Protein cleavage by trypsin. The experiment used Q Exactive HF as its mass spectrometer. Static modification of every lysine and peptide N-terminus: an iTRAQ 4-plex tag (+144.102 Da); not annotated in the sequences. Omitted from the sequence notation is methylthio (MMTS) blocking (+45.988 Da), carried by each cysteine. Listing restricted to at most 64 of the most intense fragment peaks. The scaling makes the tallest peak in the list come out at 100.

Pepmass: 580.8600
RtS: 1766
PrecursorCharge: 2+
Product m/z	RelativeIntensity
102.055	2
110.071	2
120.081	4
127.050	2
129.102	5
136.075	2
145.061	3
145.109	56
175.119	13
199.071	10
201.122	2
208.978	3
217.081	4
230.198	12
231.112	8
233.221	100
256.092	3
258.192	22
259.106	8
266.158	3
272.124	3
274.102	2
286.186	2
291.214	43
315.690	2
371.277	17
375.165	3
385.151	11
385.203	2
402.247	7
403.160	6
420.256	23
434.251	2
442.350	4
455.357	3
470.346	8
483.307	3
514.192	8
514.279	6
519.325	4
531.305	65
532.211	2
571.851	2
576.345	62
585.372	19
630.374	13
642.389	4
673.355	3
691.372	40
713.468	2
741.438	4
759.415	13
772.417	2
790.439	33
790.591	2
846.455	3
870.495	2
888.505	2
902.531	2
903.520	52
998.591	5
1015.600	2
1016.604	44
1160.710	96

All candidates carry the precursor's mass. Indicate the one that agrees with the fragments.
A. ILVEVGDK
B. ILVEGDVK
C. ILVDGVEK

Chosen: C (ILVDGVEK).

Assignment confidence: 99%
Matched peaks: 102.055: imm E, 145.109: tag ion, 230.198: a(1), 258.192: b(1), 272.124: VDG internal, 291.214: y(1), 371.277: b(2), 402.247: y(2)-H2O, 420.256: y(2), 442.350: a(3), 470.346: b(3), 519.325: y(3), 571.851: parent-H2O++, 576.345: y(4), 585.372: b(4), 642.389: b(5), 673.355: y(5)-H2O, 691.372: y(5), 790.439: y(6), 870.495: b(7), 903.520: y(7), 1160.710: parent